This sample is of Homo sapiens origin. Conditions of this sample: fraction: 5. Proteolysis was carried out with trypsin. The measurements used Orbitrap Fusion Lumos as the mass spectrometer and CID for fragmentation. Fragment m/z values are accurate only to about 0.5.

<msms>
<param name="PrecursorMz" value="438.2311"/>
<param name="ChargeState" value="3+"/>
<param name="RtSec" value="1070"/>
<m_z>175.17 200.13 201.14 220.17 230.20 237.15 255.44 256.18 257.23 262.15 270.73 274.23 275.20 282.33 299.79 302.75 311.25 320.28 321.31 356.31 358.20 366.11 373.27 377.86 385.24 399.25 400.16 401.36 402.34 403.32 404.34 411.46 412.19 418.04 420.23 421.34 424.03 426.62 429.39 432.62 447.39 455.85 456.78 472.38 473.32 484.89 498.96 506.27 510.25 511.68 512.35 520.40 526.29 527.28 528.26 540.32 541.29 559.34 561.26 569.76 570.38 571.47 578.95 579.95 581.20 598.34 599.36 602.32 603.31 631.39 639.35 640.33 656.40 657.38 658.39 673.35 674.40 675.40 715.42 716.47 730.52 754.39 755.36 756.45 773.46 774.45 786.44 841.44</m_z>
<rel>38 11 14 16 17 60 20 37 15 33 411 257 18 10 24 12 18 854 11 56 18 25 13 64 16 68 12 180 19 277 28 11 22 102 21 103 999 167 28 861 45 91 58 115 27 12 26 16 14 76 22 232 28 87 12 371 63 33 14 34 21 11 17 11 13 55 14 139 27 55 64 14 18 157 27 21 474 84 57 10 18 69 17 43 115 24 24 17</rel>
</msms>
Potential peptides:
  [TMT6plex]-DAGELAQHSR (confidence 99%)
Modified residues: a TMT 6/10/11-plex tag on the N-terminus
Chemical formula: C51[13C]4H90N17[15N]O19
Calculated mass: 1311.6734 Da
Mass error: -1.5 ppm
Intensity explained: 20%
Protein match: Zinc finger protein 581 (ZNF581, Q9P0T4)
Organism: Homo sapiens
Measured neutral mass: 1311.671 Da
Residues the ladder does not order: D1-E4
Peak labels:
175.17 y1
262.15 y2
356.31 y6++
399.25 y3
400.16 y3 M+1
432.62 precursor-H2O+++
526.29 b8++
527.28 y4
528.26 y4 M+1
569.76 b9++
598.34 y5
599.36 y5 M+1
602.32 b4
603.31 b4 M+1
715.42 b5
716.47 b5 M+1
786.44 b6